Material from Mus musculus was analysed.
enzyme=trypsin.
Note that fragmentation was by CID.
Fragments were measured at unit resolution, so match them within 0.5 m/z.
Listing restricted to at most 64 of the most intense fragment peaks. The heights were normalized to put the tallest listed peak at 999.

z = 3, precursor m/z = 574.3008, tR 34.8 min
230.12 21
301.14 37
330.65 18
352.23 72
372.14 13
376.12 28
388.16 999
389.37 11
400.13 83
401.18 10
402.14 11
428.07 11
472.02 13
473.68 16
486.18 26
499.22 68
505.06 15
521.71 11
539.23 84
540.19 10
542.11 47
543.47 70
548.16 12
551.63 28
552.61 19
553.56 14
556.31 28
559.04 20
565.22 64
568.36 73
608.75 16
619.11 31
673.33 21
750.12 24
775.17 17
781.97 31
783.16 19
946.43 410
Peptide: (tmt)-RC(cam)NDPVMNEK(tmt)
Match confidence: very high, 99%
PTMs: a TMT 6/10/11-plex tag on the N-terminus, carbamidomethylation on C2 and a TMT 6/10/11-plex tag on K10
Molecular formula: C65[13C]8H123N19[15N]2O22S2
Calculated mass: 1719.8802 Da
Precursor error: +0.2 ppm
Species: Mus musculus
Measured neutral mass: 1719.881 Da
Assigned peaks:
y1 376.12
b4++ 388.16
b6++ 486.18
b7++ 551.63
p-H2O+++ 568.36
y3 619.11
b9++ 673.33
y4 750.12
y6 946.43